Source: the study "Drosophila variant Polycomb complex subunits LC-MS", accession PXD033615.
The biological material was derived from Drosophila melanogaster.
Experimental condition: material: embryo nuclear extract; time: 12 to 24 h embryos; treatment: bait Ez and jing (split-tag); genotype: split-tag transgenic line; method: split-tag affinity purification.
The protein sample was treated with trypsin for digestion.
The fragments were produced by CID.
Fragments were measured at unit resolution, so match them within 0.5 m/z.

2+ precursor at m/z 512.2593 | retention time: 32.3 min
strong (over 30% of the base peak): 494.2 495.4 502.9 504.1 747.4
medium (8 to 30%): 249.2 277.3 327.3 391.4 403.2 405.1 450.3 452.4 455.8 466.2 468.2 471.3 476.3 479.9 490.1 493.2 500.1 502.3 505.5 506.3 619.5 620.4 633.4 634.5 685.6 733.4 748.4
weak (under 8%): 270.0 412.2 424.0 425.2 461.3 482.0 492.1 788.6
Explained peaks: {"y3+ +TER": 405.1, "y5+ +EV": 633.4, "y6+ +N": 747.4, "y7++ +Y": 455.8, "b2+ +LY": 277.3, "b3+ +N": 391.4, "b5+ +EV": 619.5, "b4-H2O+": 502.3, "a2+": 249.2, "precursor-H2O++": 502.9, "y5+ 13C": 634.5, "y6+ 13C": 748.4}
Peptide call: LYNEVTER
Conf.: high, 99%
Chemical formula: C44H70N12O16
Mass error: +0.8 ppm
Explained intensity: 41%
Bond coverage: 4 of 7
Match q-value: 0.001
Measured neutral mass: 1022.504 Da